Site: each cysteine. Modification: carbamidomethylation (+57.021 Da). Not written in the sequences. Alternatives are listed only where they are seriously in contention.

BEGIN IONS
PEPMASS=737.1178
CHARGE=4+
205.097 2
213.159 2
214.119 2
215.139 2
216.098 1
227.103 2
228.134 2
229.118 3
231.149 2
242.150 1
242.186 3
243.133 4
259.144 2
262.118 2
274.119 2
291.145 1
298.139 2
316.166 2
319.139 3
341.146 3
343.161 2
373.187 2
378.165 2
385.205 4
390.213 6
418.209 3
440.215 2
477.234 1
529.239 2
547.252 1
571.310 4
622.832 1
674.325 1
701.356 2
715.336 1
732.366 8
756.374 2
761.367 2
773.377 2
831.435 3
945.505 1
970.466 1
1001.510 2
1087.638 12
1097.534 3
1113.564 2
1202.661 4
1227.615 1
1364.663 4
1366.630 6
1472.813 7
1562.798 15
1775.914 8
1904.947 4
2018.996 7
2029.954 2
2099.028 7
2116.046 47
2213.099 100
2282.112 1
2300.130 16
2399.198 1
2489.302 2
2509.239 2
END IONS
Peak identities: {"205.097": "b2", "214.119": "NV internal", "229.118": "VQ(+0.98) internal", "262.118": "b3", "291.145": "a4", "319.139": "b4", "341.146": "PNE internal", "343.161": "ENV internal", "385.205": "GVQ(+0.98)V internal", "390.213": "a5", "418.209": "b5", "529.239": "b6-H2O", "547.252": "b6", "674.325": "y10-NH3++", "715.336": "b8-H2O", "732.366": "y11++", "773.377": "y5", "831.435": "y13++", "1113.564": "y8", "1227.615": "y9", "1364.663": "y10", "1366.630": "b14-NH3", "1562.798": "y12", "1775.914": "y14", "1904.947": "y15", "2018.996": "y16", "2099.028": "y17-NH3", "2116.046": "y17", "2213.099": "y18", "2282.112": "y19-H2O", "2300.130": "y19", "2399.198": "y20"}
Best hit: GFGGVQ(+0.98)VSPPNENVVVHNPSRPWWER
Posterior probability: 98%
Elemental formula: C133H193N39O38
Theoretical neutral mass: 2944.4369 Da
Cleavages seen: 18 of 25

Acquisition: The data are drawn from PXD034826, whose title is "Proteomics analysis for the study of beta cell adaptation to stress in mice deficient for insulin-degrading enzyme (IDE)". Sample from Mus musculus. Sample details: strain: NOD; material: pancreatic islets. Enzyme used for proteolysis: trypsin. The mass spectrometer used for acquisition was timsTOF. Fragment peaks have been charge-reduced to 1+ wherever their charge could be determined.